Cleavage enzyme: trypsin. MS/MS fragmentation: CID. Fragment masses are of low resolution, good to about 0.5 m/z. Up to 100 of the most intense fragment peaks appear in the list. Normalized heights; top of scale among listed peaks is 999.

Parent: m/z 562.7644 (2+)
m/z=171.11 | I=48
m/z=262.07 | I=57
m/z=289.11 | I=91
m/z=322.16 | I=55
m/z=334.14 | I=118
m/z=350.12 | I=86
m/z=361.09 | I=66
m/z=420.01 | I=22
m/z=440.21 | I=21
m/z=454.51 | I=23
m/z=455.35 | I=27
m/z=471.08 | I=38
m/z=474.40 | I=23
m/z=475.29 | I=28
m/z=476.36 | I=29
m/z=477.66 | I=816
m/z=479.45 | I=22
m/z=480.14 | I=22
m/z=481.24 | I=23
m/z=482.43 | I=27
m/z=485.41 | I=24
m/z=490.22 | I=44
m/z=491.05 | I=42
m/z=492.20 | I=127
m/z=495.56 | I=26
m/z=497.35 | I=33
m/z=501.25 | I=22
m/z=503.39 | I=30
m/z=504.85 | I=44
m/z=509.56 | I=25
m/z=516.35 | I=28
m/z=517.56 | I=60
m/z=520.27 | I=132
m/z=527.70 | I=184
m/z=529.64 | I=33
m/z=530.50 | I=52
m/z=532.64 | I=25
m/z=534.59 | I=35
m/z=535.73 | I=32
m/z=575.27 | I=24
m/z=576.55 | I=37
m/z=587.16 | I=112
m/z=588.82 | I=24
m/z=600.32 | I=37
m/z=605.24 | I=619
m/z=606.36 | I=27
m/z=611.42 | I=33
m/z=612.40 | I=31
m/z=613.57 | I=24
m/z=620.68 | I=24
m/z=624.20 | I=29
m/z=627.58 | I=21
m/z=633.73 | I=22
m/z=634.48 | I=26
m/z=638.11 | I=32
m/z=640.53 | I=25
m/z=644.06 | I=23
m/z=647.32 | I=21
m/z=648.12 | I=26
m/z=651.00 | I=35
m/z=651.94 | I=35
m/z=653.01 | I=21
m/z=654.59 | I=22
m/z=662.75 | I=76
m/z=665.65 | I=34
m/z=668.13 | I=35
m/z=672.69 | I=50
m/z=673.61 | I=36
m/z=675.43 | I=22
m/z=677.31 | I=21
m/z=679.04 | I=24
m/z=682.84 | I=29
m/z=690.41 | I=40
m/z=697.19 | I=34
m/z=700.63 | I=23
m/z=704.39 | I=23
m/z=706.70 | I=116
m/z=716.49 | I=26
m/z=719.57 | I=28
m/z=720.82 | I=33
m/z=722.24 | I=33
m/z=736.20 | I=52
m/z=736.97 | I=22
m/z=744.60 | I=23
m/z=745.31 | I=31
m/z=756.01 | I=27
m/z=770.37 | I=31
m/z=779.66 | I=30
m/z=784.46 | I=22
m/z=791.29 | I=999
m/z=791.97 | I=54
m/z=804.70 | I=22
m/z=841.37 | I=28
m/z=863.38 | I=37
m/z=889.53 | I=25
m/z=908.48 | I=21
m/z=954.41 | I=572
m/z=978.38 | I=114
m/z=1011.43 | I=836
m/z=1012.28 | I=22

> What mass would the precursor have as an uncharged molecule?
Mass (neutral) 1123.514 Da, computed as (m/z − 1.00728) × 2.

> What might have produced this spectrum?
IGYWS[Formyl]EVDK
Match probability: 0.90

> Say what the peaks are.
171.11,b2
262.07,y2
334.14,b3
361.09,y3
477.66,y7^2
490.22,y4
492.20,a4
520.27,b4
587.16,y5-18
605.24,y5
606.36,y5+i
791.29,y6
863.38,b7
954.41,y7
978.38,b8
1011.43,y8
1012.28,y8+i